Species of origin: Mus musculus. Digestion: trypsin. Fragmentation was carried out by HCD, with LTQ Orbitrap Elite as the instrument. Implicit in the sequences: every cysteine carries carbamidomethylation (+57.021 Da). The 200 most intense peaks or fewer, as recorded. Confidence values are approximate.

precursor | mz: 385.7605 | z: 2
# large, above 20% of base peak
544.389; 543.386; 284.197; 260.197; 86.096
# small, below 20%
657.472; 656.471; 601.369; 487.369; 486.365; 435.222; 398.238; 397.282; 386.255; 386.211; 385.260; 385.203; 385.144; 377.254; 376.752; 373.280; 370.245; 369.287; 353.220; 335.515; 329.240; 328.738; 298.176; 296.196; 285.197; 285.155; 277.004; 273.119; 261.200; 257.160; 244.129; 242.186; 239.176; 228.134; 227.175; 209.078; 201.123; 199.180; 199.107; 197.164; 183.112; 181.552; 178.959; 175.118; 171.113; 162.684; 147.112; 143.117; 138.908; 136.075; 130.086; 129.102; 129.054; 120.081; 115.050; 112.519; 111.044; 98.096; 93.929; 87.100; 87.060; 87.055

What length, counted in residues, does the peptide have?
8 residues in total.

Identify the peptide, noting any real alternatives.
* GGLGLILK (confidence 0.99)

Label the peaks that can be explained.
86.096 (L/I immonium) | 87.055 (a2) | 87.100 (L/I immonium isotope) | 115.050 (b2) | 129.102 (y1-H2O) | 130.086 (y1-NH3) | 143.117 (int GL-CO) | 147.112 (y1) | 171.113 (int GL) | 199.180 (int LI-CO) | 227.175 (int LI) | 228.134 (b3) | 242.186 (y2-H2O) | 257.160 (a4) | 260.197 (y2) | 261.200 (y2 isotope) | 284.197 (int LGL) | 285.155 (b4) | 285.197 (int LGL isotope) | 328.738 (y6^2+) | 329.240 (y6^2+ isotope) | 370.245 (a5) | 373.280 (y3) | 376.752 (precursor-H2O^2+) | 377.254 (precursor-H2O^2+ isotope) | 397.282 (int LGLI) | 398.238 (b5) | 486.365 (y4) | 487.369 (y4 isotope) | 543.386 (y5) | 544.389 (y5 isotope) | 656.471 (y6) | 657.472 (y6 isotope)